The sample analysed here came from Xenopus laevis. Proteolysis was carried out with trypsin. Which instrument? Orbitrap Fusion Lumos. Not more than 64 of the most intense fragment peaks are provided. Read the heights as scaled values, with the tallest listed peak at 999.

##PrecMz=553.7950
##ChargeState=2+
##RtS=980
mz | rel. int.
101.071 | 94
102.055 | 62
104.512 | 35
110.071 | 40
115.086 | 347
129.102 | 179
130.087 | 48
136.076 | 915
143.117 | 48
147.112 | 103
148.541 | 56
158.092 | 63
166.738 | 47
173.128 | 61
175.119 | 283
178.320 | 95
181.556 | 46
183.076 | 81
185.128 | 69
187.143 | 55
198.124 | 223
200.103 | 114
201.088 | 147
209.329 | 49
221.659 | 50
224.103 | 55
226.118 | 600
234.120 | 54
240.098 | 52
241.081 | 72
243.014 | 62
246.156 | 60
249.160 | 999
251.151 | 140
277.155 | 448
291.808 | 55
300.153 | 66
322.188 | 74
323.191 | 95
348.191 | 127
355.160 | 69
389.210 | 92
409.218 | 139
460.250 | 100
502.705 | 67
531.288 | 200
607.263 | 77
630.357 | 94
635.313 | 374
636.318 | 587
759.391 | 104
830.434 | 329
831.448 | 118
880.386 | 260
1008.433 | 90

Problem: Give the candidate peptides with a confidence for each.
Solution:
  YLAEVAAGNAK (prob. 99%)

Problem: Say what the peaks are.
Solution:
- imm. E, 102.055
- y1-H2O, 129.102
- y1-NH3, 130.087
- imm. Y, 136.076
- y1, 147.112
- int(AAG), 200.103
- a2, 249.160
- b2, 277.155
- int(AEV), 300.153
- b3, 348.191
- y4, 389.210
- y5, 460.250
- y6, 531.288
- y7, 630.357
- y8, 759.391
- y9, 830.434